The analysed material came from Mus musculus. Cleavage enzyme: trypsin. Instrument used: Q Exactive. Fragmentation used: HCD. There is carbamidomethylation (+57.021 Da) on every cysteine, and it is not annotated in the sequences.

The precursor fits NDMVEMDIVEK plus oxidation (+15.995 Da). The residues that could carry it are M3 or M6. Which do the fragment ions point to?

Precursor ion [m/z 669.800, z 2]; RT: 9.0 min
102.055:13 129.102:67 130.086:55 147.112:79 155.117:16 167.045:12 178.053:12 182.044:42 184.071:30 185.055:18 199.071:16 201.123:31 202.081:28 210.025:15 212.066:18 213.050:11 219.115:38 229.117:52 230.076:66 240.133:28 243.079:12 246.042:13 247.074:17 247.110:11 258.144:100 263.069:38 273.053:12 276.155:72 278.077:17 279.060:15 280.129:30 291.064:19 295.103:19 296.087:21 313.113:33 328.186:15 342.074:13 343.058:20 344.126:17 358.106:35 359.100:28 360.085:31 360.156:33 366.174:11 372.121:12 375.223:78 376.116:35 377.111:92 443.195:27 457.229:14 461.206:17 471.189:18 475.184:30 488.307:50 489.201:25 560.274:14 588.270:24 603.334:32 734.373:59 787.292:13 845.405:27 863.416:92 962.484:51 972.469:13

NDM[Oxidation]VEMDIVEK, with M3 as the site. M3, not M6, is consistent with b3 at 377.111, y6 at 734.373 and y7 at 863.416.

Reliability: secure, 99%
Fragment matches: {"258.144": "y2-H2O", "377.111": "b3", "863.416": "y7", "147.112": "y1", "375.223": "y3", "276.155": "y2", "129.102": "y1-H2O", "230.076": "b2", "734.373": "y6", "130.086": "y1-NH3", "229.117": "internal VE", "962.484": "y8", "488.307": "y4", "263.069": "internal DM[Oxidation]", "219.115": "internal M[Oxidation]V-CO", "358.106": "internal EMD-H2O", "376.116": "internal EMD", "360.156": "internal VEM", "313.113": "b3-CH4SO", "603.334": "y5", "360.085": "b3-NH3", "201.123": "internal VE-CO", "475.184": "internal VEMD", "359.100": "b3-H2O", "202.081": "a2", "845.405": "y7-H2O", "489.201": "internal EMDI", "212.066": "b2-H2O", "247.074": "internal MD", "328.186": "internal DIV", "457.229": "internal DIVE", "787.292": "b7-CH4SO", "102.055": "imm. E", "213.050": "b2-NH3", "247.110": "internal M[Oxidation]V"}